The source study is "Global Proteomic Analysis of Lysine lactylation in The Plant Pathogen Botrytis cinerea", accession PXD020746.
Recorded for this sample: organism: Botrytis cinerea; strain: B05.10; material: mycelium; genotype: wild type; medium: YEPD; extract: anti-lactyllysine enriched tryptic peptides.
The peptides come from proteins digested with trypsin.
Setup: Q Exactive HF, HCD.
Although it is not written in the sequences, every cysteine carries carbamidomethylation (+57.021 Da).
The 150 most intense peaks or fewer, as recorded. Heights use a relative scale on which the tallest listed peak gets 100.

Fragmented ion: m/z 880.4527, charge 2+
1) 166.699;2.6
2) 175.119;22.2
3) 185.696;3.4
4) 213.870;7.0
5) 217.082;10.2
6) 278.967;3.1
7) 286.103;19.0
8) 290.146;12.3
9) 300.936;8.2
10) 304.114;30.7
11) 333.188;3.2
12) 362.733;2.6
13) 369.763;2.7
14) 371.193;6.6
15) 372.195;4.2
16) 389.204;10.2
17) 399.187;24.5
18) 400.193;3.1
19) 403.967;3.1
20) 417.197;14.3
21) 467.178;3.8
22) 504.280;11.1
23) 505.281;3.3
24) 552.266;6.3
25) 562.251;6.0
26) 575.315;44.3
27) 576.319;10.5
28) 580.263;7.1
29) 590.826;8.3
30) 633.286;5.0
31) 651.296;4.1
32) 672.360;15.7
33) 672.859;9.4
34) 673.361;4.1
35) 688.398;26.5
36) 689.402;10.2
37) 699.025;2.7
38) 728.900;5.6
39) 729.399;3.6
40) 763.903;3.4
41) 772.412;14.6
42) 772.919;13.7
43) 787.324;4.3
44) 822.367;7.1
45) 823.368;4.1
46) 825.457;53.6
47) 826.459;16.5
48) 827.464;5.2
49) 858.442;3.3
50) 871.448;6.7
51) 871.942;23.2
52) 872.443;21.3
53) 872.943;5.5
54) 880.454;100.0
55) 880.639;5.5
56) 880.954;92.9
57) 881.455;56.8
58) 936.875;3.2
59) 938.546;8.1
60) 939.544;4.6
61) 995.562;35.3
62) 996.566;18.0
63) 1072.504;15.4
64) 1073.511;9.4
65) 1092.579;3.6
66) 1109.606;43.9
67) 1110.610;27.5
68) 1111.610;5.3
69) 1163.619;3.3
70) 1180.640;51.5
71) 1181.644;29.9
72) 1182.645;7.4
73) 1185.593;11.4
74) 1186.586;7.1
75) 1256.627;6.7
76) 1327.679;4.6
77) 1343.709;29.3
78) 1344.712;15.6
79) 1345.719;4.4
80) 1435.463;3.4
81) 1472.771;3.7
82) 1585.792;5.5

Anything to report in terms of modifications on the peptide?
Yes: hydroxyisobutyrylation on K13.

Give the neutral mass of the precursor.
It is 1758.891 Da, since (m/z − 1.00728) × 2 gives that value.

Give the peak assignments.
mz,ion
175.12,y1 +R
290.15,y2 +D
504.28,y3 +K(hib)
575.32,y4 +A
688.40,y5 +I
825.46,y6 +H
938.55,y7 +L
995.56,y8 +G
1109.61,y9 +N
1180.64,y10 +A
590.83,y10(2+)
1343.71,y11 +Y
672.36,y11(2+)
728.90,y12(2+) +L
772.41,y13(2+) +S
217.08,b2 +TD
304.11,b3 +S
417.20,b4 +L
580.26,b5 +Y
651.30,b6 +A
822.37,b8 +NG
1072.50,b10 +LH
1185.59,b11 +I
1256.63,b12 +A
1585.79,b14 +K(hib)D
1092.58,y9-NH3
1163.62,y10-NH3
763.90,y13-NH3(2+)
286.10,b3-H2O
399.19,b4-H2O
562.25,b5-H2O
633.29,b6-H2O
389.20,a4
552.27,a5
871.45,precursor-H2O(2+)
871.94,precursor-NH3(2+)
880.45,precursor(2+)
400.19,b4-H2O 13C
505.28,y3 13C
576.32,y4 13C
672.86,y11(2+) 13C
673.36,y11(2+) 13C2
689.40,y5 13C
729.40,y12(2+) 13C
772.92,y13(2+) 13C
823.37,b8 13C
826.46,y6 13C
827.46,y6 13C2
872.44,precursor-NH3(2+) 13C
872.94,precursor-NH3(2+) 13C2
880.95,precursor(2+) 13C
881.46,precursor(2+) 13C2
939.54,y7 13C
996.57,y8 13C
1073.51,b10 13C
1110.61,y9 13C
1111.61,y9 13C2
1181.64,y10 13C
1182.65,y10 13C2
1344.71,y11 13C
1345.72,y11 13C2

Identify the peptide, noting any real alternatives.
TDSLYANGLHIAK(hib)DR 90%

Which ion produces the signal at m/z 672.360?
m/z: 672.360 | Ion: y11(2+) | Description: the last 11 residues (YANGLHIAKDR), charge 2+

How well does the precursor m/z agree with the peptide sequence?
Calculation gives m/z 880.4523, hence an error of +0.4 ppm.

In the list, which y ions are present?
y1, y2, y3, y4, y5, y6, y7, y8, y9, y10, y11, y12 and y13.

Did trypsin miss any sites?
Zero.